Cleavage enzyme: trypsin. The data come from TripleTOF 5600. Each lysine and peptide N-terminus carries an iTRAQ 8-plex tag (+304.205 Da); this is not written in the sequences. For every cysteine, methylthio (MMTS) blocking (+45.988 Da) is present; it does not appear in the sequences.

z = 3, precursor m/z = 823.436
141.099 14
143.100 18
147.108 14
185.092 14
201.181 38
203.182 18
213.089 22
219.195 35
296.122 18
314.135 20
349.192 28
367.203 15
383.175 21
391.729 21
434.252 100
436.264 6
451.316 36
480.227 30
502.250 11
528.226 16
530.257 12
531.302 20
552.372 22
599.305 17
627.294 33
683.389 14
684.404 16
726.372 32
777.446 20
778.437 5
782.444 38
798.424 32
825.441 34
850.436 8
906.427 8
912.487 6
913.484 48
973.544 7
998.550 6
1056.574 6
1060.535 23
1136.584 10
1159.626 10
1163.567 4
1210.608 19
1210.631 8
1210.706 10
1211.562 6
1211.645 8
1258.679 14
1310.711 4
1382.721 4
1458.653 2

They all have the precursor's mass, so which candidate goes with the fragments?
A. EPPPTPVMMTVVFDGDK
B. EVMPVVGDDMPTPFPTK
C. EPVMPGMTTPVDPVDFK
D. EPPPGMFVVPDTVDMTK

Chosen: D (EPPPGMFVVPDTVDMTK). How many b and y ions match? 3 for A, 3 for B, 3 for C and 12 for D.

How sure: confident, 99%
Peak labels: 296.122 = internal PDT-H2O, 314.135 = internal PDT, 383.175 = internal PPGM, 434.252 = b1, 451.316 = y1, 480.227 = internal PPPGM, 528.226 = internal PDTVD, 531.302 = b2, 552.372 = y2, 627.294 = internal PPPGMF, 782.444 = b5, 798.424 = y4, 913.484 = b6, 998.550 = y6, 1060.535 = b7, 1159.626 = b8, 1210.631 = y8, 1211.645 = y8 13C, 1258.679 = b9